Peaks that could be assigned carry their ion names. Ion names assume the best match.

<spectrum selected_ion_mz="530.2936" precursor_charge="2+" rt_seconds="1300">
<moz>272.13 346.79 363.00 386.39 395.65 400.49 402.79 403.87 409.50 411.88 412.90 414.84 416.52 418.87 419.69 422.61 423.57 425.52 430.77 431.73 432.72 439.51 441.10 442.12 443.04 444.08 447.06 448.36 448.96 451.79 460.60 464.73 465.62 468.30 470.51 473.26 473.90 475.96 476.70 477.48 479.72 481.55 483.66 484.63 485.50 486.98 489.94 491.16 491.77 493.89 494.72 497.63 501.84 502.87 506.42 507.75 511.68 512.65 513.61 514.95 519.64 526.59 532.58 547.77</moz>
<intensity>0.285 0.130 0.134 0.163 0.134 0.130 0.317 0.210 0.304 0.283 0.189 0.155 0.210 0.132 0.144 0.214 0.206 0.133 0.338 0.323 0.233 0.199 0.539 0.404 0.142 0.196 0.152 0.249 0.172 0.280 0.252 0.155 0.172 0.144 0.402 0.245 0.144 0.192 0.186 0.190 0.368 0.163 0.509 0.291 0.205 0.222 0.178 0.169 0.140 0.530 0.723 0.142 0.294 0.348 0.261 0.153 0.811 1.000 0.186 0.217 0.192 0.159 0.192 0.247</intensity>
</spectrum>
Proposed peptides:
1. EKKELQER: 0.45
2. EKKEIQER: 0.45
Mass alone cannot separate the I and L versions.
Measured neutral mass: 1058.573 Da

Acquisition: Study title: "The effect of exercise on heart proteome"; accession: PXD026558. This sample is of Mus musculus origin. The sample: strain: C57BL/6J; material: heart left ventricle. Cleavage enzyme: trypsin. Acquired on Orbitrap Fusion with HCD. Expect fragment mass errors of up to 0.5 m/z.